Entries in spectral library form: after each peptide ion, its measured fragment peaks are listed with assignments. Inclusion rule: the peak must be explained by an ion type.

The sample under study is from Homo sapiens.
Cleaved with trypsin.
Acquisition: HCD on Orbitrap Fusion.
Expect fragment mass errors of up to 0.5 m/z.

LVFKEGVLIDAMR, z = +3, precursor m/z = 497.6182
<pre>
moz: 120.2 height: 0.12 annotation: immonium F
moz: 175.1 height: 0.22 annotation: y1
moz: 185.2 height: 0.66 annotation: a2
moz: 213.2 height: 0.20 annotation: b2
moz: 306.2 height: 0.07 annotation: y2
moz: 343.2 height: 0.05 annotation: b3-NH3
moz: 377.2 height: 0.52 annotation: y3
moz: 378.2 height: 0.10 annotation: y3 iso1
moz: 492.3 height: 1.00 annotation: y4
moz: 493.3 height: 0.22 annotation: y4 iso1
moz: 566.6 height: 0.14 annotation: y10++
moz: 605.4 height: 0.60 annotation: y5
moz: 606.4 height: 0.19 annotation: y5 iso1
moz: 640.2 height: 0.16 annotation: y11++
moz: 646.4 height: 0.06 annotation: a6
moz: 674.3 height: 0.28 annotation: b6
moz: 675.4 height: 0.09 annotation: b6 iso1
moz: 718.4 height: 0.28 annotation: y6
moz: 719.4 height: 0.12 annotation: y6 iso1
moz: 773.5 height: 0.29 annotation: b7
moz: 774.5 height: 0.12 annotation: b7 iso1
moz: 817.5 height: 0.05 annotation: y7
moz: 874.5 height: 0.21 annotation: y8
moz: 875.5 height: 0.09 annotation: y8 iso1
moz: 886.6 height: 0.16 annotation: b8
moz: 887.6 height: 0.08 annotation: b8 iso1
moz: 985.5 height: 0.04 annotation: y9-H2O
moz: 986.6 height: 0.02 annotation: y9-H2O iso1
moz: 1003.5 height: 0.36 annotation: y9
moz: 1004.5 height: 0.23 annotation: y9 iso1
moz: 1131.6 height: 0.02 annotation: y10
</pre>
Match confidence: high, 99%

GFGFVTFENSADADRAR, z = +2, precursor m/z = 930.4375
<pre>
moz: 175.1 height: 0.63 annotation: y1
moz: 187.1 height: 0.27 annotation: b2-H2O
moz: 205.0 height: 0.18 annotation: b2
moz: 246.2 height: 0.26 annotation: y2
moz: 262.2 height: 0.55 annotation: b3
moz: 402.3 height: 0.77 annotation: y3
moz: 409.3 height: 0.32 annotation: b4
moz: 480.3 height: 0.18 annotation: a5
moz: 488.3 height: 0.18 annotation: y9++
moz: 570.4 height: 0.15 annotation: y5-H2O
moz: 581.4 height: 0.17 annotation: a6
moz: 588.4 height: 0.91 annotation: y5
moz: 589.3 height: 0.29 annotation: y5 iso1
moz: 609.3 height: 0.17 annotation: b6
moz: 676.8 height: 0.37 annotation: y12++
moz: 757.5 height: 0.22 annotation: y7-NH3
moz: 828.4 height: 0.20 annotation: y15++
moz: 844.5 height: 0.21 annotation: y8-NH3
moz: 921.7 height: 1.00 annotation: precursor-H2O++
moz: 922.4 height: 0.69 annotation: precursor-NH3++
moz: 1104.4 height: 0.18 annotation: y10
moz: 1234.6 height: 0.35 annotation: y11-NH3
moz: 1272.7 height: 0.19 annotation: b12
moz: 1273.6 height: 0.18 annotation: b12 iso1
moz: 1335.6 height: 0.29 annotation: y12-NH3
moz: 1336.5 height: 0.22 annotation: y12-NH3 iso1
</pre>
Match confidence: high, 99%

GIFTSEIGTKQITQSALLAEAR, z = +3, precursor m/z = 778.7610
<pre>
moz: 120.2 height: 0.43 annotation: immonium F
moz: 143.2 height: 0.63 annotation: a2
moz: 171.2 height: 0.29 annotation: b2
moz: 175.1 height: 0.32 annotation: y1
moz: 246.2 height: 0.38 annotation: y2
moz: 300.2 height: 0.12 annotation: b3-H2O
moz: 318.3 height: 0.29 annotation: b3
moz: 375.3 height: 0.25 annotation: y3
moz: 419.3 height: 0.20 annotation: b4
moz: 446.3 height: 0.49 annotation: y4
moz: 447.2 height: 0.18 annotation: y4 iso1
moz: 559.4 height: 0.62 annotation: y5
moz: 560.3 height: 0.21 annotation: y5 iso1
moz: 635.4 height: 0.16 annotation: b6
moz: 672.4 height: 0.63 annotation: y6
moz: 673.4 height: 0.34 annotation: y6 iso1
moz: 743.5 height: 0.59 annotation: y7
moz: 744.5 height: 0.32 annotation: y7 iso1
moz: 765.5 height: 0.30 annotation: y14++
moz: 830.5 height: 0.69 annotation: y8
moz: 831.5 height: 0.33 annotation: y8 iso1
moz: 850.3 height: 0.20 annotation: y16++
moz: 915.2 height: 0.35 annotation: y17++
moz: 958.7 height: 1.00 annotation: y9 or y18++
moz: 1009.3 height: 0.60 annotation: y19++
moz: 1059.6 height: 0.77 annotation: y10
moz: 1060.6 height: 0.42 annotation: y10 iso1
moz: 1082.8 height: 0.36 annotation: y20++
moz: 1162.6 height: 0.23 annotation: b11
moz: 1172.6 height: 0.28 annotation: y11
moz: 1173.7 height: 0.17 annotation: y11 iso1
moz: 1300.8 height: 0.19 annotation: y12
</pre>
Match confidence: high, 99%

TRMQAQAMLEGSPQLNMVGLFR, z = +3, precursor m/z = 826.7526
<pre>
moz: 175.2 height: 0.18 annotation: y1
moz: 230.3 height: 0.24 annotation: a2
moz: 258.2 height: 0.10 annotation: b2
moz: 304.2 height: 0.12 annotation: y2-H2O
moz: 322.3 height: 0.16 annotation: y2
moz: 358.7 height: 0.10 annotation: b6++
moz: 394.4 height: 0.23 annotation: b7++
moz: 435.3 height: 0.15 annotation: y3
moz: 460.0 height: 0.22 annotation: b8++
moz: 492.4 height: 0.38 annotation: y4
moz: 493.4 height: 0.11 annotation: y4 iso1
moz: 516.5 height: 0.14 annotation: b9++
moz: 587.8 height: 0.67 annotation: y10++
moz: 591.4 height: 0.21 annotation: y5
moz: 716.5 height: 0.20 annotation: b6
moz: 722.5 height: 0.18 annotation: y6
moz: 787.4 height: 0.37 annotation: b7
moz: 788.4 height: 0.20 annotation: b7 iso1
moz: 836.5 height: 0.50 annotation: y7
moz: 837.5 height: 0.33 annotation: y7 iso1
moz: 918.5 height: 0.50 annotation: b8
moz: 919.5 height: 0.28 annotation: b8 iso1
moz: 949.6 height: 0.45 annotation: y8
moz: 950.6 height: 0.26 annotation: y8 iso1
moz: 1031.5 height: 0.25 annotation: b9
moz: 1032.5 height: 0.17 annotation: b9 iso1
moz: 1077.6 height: 0.17 annotation: y9
moz: 1078.6 height: 0.11 annotation: y9 iso1
moz: 1160.6 height: 0.23 annotation: b10
moz: 1161.6 height: 0.18 annotation: b10 iso1
moz: 1174.6 height: 1.00 annotation: y10
moz: 1175.6 height: 0.70 annotation: y10 iso1
moz: 1217.6 height: 0.14 annotation: b11
moz: 1261.6 height: 0.10 annotation: y11
moz: 1286.6 height: 0.11 annotation: b12-H2O
moz: 1304.6 height: 0.44 annotation: b12
moz: 1305.6 height: 0.36 annotation: b12 iso1
moz: 1318.7 height: 0.26 annotation: y12
moz: 1319.7 height: 0.15 annotation: y12 iso1
moz: 1447.7 height: 0.12 annotation: y13
moz: 1448.7 height: 0.10 annotation: y13 iso1
</pre>
Match confidence: high, 99%

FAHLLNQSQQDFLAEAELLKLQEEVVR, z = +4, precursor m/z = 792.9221
<pre>
moz: 120.2 height: 0.09 annotation: immonium F
moz: 175.1 height: 0.09 annotation: y1
moz: 201.2 height: 0.08 annotation: b2-H2O
moz: 355.2 height: 0.06 annotation: y3-H2O
moz: 356.3 height: 0.19 annotation: b3 or y3-NH3
moz: 373.3 height: 0.07 annotation: y3
moz: 413.0 height: 0.13 annotation: b7++
moz: 469.4 height: 0.15 annotation: b4
moz: 501.1 height: 0.09 annotation: y8++
moz: 502.4 height: 0.13 annotation: y4
moz: 582.5 height: 0.19 annotation: b5
moz: 583.4 height: 0.07 annotation: b5 iso1
moz: 584.5 height: 0.08 annotation: b10++
moz: 614.2 height: 0.10 annotation: y10++
moz: 642.1 height: 0.16 annotation: b11++
moz: 678.7 height: 0.14 annotation: y11++
moz: 696.5 height: 0.15 annotation: b6
moz: 697.6 height: 0.09 annotation: b6 iso1
moz: 759.5 height: 0.20 annotation: y6
moz: 778.5 height: 0.19 annotation: y13++
moz: 814.3 height: 1.00 annotation: y14++
moz: 824.5 height: 0.21 annotation: b7
moz: 870.8 height: 0.53 annotation: y15++
moz: 872.6 height: 0.30 annotation: y7
moz: 911.6 height: 0.11 annotation: b8
moz: 912.6 height: 0.08 annotation: b8 iso1
moz: 944.3 height: 0.45 annotation: y16++
moz: 1000.6 height: 0.25 annotation: y8
moz: 1001.8 height: 0.71 annotation: y17++
moz: 1065.9 height: 0.47 annotation: y18++
moz: 1113.7 height: 0.19 annotation: y9
moz: 1114.7 height: 0.11 annotation: y9 iso1
moz: 1129.9 height: 0.12 annotation: y19++
moz: 1173.4 height: 0.07 annotation: y20++
moz: 1226.8 height: 0.07 annotation: y10
moz: 1355.8 height: 0.06 annotation: y11
</pre>
Match confidence: high, 99%